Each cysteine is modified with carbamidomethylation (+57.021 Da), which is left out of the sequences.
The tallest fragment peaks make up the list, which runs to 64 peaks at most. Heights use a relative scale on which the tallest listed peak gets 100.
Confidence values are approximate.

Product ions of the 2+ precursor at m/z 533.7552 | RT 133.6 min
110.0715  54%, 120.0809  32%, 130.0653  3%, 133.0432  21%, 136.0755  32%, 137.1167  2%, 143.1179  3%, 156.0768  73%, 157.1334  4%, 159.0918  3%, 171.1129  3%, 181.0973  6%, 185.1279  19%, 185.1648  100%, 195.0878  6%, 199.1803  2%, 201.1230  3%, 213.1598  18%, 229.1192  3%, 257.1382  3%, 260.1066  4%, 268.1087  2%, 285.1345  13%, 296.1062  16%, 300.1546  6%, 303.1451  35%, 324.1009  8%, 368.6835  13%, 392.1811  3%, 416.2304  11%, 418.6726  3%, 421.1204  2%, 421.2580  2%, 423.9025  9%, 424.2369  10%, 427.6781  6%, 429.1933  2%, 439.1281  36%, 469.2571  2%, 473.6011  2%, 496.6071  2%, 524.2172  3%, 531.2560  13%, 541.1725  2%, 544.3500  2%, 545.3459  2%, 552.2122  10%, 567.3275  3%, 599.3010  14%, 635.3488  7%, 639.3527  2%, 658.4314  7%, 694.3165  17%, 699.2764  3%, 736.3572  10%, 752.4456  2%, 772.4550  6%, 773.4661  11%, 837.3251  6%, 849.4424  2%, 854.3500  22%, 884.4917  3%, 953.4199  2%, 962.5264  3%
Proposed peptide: LVCYDLFH
Reliability: high, 99%
Modifications: only the fixed ones
Monoisotopic mass: 1065.4954 Da
Error: +0.5 ppm
Explained intensity: 73%
Backbone bonds with an ion: 7 of 7
Protein: Zinc finger protein-like 1 (ZFPL1, O95159)
Organism: Homo sapiens
Measured neutral mass: 1065.496 Da
Interpreted peaks: 185.1648 (a2), 156.0768 (y1), 110.0715 (immonium H), 439.1281 (internal CYD), 303.1451 (y2), 120.0809 (immonium F), 136.0755 (immonium Y), 854.3500 (y6), 133.0432 (immonium C(cam)), 213.1598 (b2), 694.3165 (y5), 296.1062 (internal CY-CO), 531.2560 (y4), 285.1345 (y2-H2O), 416.2304 (y3), 552.2122 (internal CYDL), 324.1009 (internal CY), 427.6781 (y6++), 260.1066 (internal VC), 229.1192 (internal DL), 201.1230 (internal DL-CO), 392.1811 (internal YDL), 418.6726 (y6-H2O++), 953.4199 (y7)

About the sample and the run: The sample analysed here came from Homo sapiens. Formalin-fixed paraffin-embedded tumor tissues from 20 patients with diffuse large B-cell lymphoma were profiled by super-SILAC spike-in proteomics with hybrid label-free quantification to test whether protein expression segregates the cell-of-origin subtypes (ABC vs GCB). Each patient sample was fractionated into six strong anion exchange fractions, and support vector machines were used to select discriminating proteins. Sample details: material: formalin-fixed paraffin-embedded tumor tissue; clinical group: diffuse large B-cell lymphoma; mixed: patient tumor and super-SILAC cell line standard; extract: tryptic peptides, strong anion exchange fractionation. Fragmented by HCD.